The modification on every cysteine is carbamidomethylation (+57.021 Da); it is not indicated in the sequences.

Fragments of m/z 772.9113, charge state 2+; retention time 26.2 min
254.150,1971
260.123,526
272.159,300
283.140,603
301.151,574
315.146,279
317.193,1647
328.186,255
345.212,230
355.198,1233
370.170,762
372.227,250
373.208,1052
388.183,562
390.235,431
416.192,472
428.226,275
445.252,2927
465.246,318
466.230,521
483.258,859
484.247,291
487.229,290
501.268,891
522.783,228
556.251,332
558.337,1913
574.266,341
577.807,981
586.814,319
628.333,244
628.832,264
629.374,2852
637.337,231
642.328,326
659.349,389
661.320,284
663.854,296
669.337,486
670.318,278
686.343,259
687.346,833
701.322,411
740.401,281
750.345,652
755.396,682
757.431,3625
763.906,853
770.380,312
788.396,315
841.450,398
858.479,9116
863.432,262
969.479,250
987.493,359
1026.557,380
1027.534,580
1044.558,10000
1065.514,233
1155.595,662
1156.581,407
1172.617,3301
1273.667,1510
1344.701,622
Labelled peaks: 1044.558 is y9 | 858.479 is y8 | 757.431 is y7 | 1172.617 is y10 | 445.252 is y4 | 629.374 is y6 | 254.150 is b3-H2O | 558.337 is y5 | 317.193 is y3 | 1273.667 is y11 | 355.198 is b4-H2O | 373.208 is b4 | 577.807 is y10-H2O^2 | 501.268 is b5 | 483.258 is b5-H2O | 763.906 is precursor-H2O^2 | 687.346 is b6 | 1155.595 is y10-NH3 | 1344.701 is y12 | 283.140 is internal-ATQ-H2O | 1027.534 is y9-NH3 | 301.151 is internal-ATQ | 388.183 is internal-SATQ | 260.123 is internal-SAT | 669.337 is b6-H2O | 416.192 is internal-TQW | 841.450 is y8-NH3 | 659.349 is a6 | 987.493 is b9 | 586.814 is y10^2 | 788.396 is b7 | 770.380 is b7-H2O | 272.159 is b3 | 663.854 is y12-H2O^2 | 487.229 is internal-ATQW | 740.401 is y7-NH3 | 315.146 is internal-QW | 670.318 is b6-NH3 | 428.226 is y4-NH3 | 628.832 is y11-H2O^2 M+1 | 969.479 is b9-H2O | 628.333 is y11-H2O^2 | 637.337 is y11^2 | 345.212 is a4 | 522.783 is y9^2
Proposed peptide: LSATQWTQAIQAAR
Probability correct: 99%
Modifications: none | Molecular formula: C67H109N21O21 | Calculated mass: 1543.8107 Da | Matched intensity: 88% | Backbone bonds with an ion: 10 of 13 | Neutral mass: 1543.808 Da | Residues whose order the peaks leave open: L1-S2, A12-R14

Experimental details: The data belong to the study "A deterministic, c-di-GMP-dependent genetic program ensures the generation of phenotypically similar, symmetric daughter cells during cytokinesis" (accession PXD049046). The sample originates from Myxococcus xanthus. Sample conditions: material: cells; treatment: biotin 100 µM and cephalexin 35 µg/ml; time: 4 h; medium: 1% CTT liquid medium; extract: streptavidin enrichment of biotinylated proteins, on-bead tryptic digest. The protease here was trypsin. Mass spectrometer: Orbitrap Exploris 480. Fragmentation method: HCD.